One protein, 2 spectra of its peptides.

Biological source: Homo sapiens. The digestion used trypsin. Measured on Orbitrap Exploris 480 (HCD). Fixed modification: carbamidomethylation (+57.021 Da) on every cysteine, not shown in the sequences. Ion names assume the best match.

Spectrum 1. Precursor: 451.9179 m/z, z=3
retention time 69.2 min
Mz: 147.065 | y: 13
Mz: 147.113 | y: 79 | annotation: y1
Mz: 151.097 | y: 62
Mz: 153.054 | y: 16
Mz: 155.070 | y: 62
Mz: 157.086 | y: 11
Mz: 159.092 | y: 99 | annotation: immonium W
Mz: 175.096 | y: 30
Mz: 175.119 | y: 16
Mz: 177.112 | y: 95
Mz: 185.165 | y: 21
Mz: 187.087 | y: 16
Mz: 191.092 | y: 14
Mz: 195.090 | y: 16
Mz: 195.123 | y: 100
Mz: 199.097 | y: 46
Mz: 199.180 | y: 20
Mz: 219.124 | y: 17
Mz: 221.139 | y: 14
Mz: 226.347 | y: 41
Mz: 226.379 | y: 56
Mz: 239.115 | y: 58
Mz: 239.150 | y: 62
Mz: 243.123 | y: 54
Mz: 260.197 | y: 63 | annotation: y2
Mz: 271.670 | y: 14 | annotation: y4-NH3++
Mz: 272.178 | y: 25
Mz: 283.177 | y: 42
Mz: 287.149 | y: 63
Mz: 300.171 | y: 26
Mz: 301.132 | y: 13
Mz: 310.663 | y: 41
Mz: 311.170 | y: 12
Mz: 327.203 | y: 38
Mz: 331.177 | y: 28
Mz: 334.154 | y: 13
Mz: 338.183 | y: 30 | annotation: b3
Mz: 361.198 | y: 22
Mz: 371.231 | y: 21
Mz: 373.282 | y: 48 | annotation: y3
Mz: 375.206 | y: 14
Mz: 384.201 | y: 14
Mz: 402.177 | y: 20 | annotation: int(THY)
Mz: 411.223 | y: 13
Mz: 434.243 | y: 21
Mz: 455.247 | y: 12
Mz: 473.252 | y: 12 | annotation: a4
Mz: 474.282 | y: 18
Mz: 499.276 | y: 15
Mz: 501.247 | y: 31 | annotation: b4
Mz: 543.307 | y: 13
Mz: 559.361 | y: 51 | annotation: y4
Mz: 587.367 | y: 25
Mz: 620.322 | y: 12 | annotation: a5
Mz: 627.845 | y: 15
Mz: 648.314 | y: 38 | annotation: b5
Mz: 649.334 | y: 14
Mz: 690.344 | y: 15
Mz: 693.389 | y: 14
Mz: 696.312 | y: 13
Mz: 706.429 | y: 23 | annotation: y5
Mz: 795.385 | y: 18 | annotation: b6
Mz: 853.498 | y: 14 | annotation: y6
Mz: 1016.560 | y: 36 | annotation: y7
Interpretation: VTHYFFWLLK
Confidence in the match: 99%

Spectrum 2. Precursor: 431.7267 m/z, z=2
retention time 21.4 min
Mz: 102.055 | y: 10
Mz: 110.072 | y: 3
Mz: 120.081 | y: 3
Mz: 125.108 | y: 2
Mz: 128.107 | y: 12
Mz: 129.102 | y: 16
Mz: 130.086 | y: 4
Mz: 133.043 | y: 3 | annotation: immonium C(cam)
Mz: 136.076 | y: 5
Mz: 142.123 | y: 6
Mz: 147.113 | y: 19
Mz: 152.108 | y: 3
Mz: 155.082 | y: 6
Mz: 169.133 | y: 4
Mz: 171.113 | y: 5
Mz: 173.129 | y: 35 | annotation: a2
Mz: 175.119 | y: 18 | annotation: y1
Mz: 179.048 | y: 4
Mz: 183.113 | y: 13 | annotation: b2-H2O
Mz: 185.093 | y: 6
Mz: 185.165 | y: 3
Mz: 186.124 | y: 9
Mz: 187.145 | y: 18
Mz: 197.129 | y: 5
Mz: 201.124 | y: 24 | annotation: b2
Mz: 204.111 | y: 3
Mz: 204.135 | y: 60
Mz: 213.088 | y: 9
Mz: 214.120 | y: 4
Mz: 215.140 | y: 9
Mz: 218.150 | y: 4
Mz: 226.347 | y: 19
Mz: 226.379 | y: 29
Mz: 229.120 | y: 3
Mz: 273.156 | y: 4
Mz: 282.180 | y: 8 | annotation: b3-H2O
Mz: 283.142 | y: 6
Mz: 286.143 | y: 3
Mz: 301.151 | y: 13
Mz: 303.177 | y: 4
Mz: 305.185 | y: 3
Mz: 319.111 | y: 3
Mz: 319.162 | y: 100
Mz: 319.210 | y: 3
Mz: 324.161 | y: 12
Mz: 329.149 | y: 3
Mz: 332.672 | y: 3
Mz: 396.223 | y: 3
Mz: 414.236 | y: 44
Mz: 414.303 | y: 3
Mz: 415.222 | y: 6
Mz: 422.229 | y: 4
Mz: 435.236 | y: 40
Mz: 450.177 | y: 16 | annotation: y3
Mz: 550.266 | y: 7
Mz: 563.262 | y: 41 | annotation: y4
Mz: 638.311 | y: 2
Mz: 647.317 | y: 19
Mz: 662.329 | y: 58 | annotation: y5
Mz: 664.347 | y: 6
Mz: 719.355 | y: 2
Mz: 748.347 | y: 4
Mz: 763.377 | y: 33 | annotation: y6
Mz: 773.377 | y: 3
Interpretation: VTVLCDR
Confidence in the match: 99%

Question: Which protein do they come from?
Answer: Phosphatidylinositol 4-phosphate 3-kinase C2 domain-containing subunit beta (PIK3C2B, O00750).